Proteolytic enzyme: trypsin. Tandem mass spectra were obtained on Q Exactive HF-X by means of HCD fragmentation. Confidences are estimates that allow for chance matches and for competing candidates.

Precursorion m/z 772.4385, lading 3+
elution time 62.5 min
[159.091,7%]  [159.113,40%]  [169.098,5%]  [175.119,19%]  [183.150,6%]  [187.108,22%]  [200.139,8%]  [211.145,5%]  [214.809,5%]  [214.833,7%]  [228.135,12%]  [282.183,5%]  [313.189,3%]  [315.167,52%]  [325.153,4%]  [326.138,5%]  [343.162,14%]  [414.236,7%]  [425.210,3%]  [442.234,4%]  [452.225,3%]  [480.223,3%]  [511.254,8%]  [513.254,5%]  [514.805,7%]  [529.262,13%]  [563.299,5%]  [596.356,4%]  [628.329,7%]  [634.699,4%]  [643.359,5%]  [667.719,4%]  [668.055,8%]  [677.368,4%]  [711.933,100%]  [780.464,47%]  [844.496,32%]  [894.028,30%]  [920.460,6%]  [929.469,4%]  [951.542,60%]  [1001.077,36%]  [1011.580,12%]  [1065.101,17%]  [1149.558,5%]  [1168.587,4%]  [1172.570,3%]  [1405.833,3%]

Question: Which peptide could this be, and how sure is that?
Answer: SVQVDVQHPALIPVLRPYQR [0.99]

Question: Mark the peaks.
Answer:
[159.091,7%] [none]  [159.113,40%] [a2]  [169.098,5%] [b2-H2O]  [175.119,19%] [y1]  [183.150,6%] [int IP-CO]  [187.108,22%] [b2]  [200.139,8%] [int VQ-CO]  [211.145,5%] [int IP]  [214.809,5%] [none]  [214.833,7%] [none]  [228.135,12%] [int VQ]  [282.183,5%] [int PAL]  [313.189,3%] [none]  [315.167,52%] [b3]  [325.153,4%] [none]  [326.138,5%] [none]  [343.162,14%] [int QVD]  [414.236,7%] [b4]  [425.210,3%] [none]  [442.234,4%] [int VQVD]  [452.225,3%] [none]  [480.223,3%] [int DVQH]  [511.254,8%] [b5-H2O]  [513.254,5%] [none]  [514.805,7%] [y8++]  [529.262,13%] [b5]  [563.299,5%] [y4]  [596.356,4%] [none]  [628.329,7%] [b6]  [634.699,4%] [none]  [643.359,5%] [none]  [667.719,4%] [y17+++]  [668.055,8%] [y17+++ isotope]  [677.368,4%] [none]  [711.933,100%] [y12++]  [780.464,47%] [y13++]  [844.496,32%] [y14++]  [894.028,30%] [y15++]  [920.460,6%] [none]  [929.469,4%] [none]  [951.542,60%] [y16++]  [1001.077,36%] [y17++]  [1011.580,12%] [y8-NH3]  [1065.101,17%] [y18++]  [1149.558,5%] [none]  [1168.587,4%] [none]  [1172.570,3%] [none]  [1405.833,3%] [y12-NH3]